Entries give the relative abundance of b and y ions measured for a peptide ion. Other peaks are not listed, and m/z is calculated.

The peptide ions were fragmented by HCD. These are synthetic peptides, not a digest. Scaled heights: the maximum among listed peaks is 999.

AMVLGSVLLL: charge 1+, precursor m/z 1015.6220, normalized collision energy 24
245.1860 14 y2
302.1533 61 b3
358.2700 16 y3
415.2374 96 b4
457.3384 22 y4
472.2588 94 b5
544.3705 28 y5
559.2908 184 b6
601.3920 40 y6
658.3593 504 b7
714.4760 105 y7
771.4433 999 b8
884.5274 752 b9

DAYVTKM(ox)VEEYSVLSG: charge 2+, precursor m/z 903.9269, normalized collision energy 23
163.0713 106 y2
187.0713 45 b2
276.1554 404 y3
350.1347 276 b3
375.2238 74 y4
449.2031 156 b4
462.2558 144 y5
527.2497 88 b9²⁺
550.2507 60 b5
591.7710 578 b10²⁺
625.3192 71 y6
673.3027 602 b11²⁺
716.8187 999 b12²⁺
766.3529 119 b13²⁺
822.8949 302 b14²⁺
866.4109 490 b15²⁺
924.4495 215 b8
1053.4921 229 b9
1182.5347 464 b10
1345.5980 185 b11
1432.6301 100 b12
1531.6985 65 b13

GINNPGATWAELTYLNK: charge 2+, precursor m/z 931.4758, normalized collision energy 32
147.1128 221 y1
171.1128 478 b2
261.1557 999 y2
285.1557 612 b3
374.2398 647 y3
399.1987 372 b4
537.3031 599 y4
624.3100 234 b7
638.3508 616 y5
725.3577 90 b8
732.3801 680 y13²⁺
751.4349 444 y6
880.4775 503 y7
951.5146 868 y8
1137.5939 644 y9
1238.6416 636 y10
1366.7002 294 y12
1463.7529 773 y13

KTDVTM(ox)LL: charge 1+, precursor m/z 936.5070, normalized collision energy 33
230.1499 154 b2
345.1768 509 b3
392.2214 189 y3
444.2453 950 b4
493.2690 194 y4
545.2930 503 b5
692.3284 571 b6
805.4124 999 b7

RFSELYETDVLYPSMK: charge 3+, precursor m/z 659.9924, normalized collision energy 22
147.1128 91 y1
398.7030 89 b6²⁺
419.2306 68 y7²⁺
462.2381 517 y4
463.2243 277 b7²⁺
513.7482 113 b8²⁺
571.2617 157 b9²⁺
620.7958 318 b10²⁺
625.3014 999 y5
633.3355 501 b5
677.3379 96 b11²⁺
738.3855 943 y6
837.4539 235 y7
925.4414 503 b7
952.4808 381 y8
1053.5286 136 y9
1141.5160 496 b9
1240.5845 301 b10